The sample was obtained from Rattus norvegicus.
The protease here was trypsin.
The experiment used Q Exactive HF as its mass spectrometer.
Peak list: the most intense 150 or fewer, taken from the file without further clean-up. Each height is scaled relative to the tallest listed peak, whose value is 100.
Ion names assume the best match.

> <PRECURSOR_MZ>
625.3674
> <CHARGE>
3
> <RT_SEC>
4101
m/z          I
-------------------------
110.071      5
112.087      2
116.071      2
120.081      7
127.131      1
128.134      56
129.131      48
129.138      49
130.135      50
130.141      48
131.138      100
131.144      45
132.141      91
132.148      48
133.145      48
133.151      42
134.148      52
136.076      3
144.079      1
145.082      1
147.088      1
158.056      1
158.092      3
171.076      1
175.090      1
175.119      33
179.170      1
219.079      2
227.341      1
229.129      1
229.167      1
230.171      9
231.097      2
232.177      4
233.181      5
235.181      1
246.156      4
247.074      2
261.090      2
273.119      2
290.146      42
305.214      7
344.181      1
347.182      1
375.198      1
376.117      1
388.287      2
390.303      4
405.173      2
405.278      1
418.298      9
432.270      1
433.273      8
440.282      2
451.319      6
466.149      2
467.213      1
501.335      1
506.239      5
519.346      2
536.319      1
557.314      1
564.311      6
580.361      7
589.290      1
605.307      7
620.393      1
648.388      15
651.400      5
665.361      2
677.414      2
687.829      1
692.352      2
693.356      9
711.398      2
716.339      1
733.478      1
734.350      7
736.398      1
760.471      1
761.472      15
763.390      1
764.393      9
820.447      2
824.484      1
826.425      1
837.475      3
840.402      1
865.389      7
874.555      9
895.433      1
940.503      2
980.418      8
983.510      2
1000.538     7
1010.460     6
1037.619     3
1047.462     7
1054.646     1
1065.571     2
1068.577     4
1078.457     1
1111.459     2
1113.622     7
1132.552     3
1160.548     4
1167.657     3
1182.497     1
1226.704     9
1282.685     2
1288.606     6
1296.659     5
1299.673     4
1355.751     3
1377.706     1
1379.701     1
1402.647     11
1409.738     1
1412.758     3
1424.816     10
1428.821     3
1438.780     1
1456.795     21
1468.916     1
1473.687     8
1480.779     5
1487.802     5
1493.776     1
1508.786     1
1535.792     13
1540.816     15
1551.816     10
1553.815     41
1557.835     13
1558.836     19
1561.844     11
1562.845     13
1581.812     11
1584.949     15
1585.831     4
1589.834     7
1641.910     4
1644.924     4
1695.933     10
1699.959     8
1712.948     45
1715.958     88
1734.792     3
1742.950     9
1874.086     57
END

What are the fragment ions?
175.119: y1 +R | 290.146: y2 +D | 405.173: y3 +D | 837.475: y4 +K(tmtpro) | 1000.538: y5 +Y | 1113.622: y6 +L | 557.314: y6++ | 1226.704: y7 +L | 1355.751: y8 +E | 1456.795: y9 +T | 418.298: b1 +(tmtpro)-I | 519.346: b2 +T | 648.388: b3 +E | 761.472: b4 +L | 874.555: b5 +L | 1037.619: b6 +Y | 1584.949: b8 +K(tmtpro)D | 158.092: y1-NH3 | 273.119: y2-NH3 | 820.447: y4-NH3 | 983.510: y5-NH3 | 1438.780: y9-H2O | 501.335: b2-H2O | 390.303: a1 | 620.393: a3 | 733.478: a4 | 1874.086: prec | 344.181: internal TEL | 711.398: internal YK(tmtpro)D | 824.484: internal LYK(tmtpro)D | 826.425: internal YK(tmtpro)DD | 112.087: imm R-NH3 | 136.076: imm Y | 305.214: intact tag | 127.131: reporter ion | 128.134: reporter ion | 129.131: reporter ion | 129.138: reporter ion | 130.135: reporter ion | 130.141: reporter ion | 131.138: reporter ion | 131.144: reporter ion | 132.141: reporter ion | 132.148: reporter ion | 133.145: reporter ion | 133.151: reporter ion | 134.148: reporter ion

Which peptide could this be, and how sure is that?
(tmtpro)-ITELLYK(tmtpro)DDR [0.99]

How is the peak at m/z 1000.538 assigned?
You are looking at y5 at m/z 1000.538, which corresponds to the last 5 residues (YKDDR), charge 1+.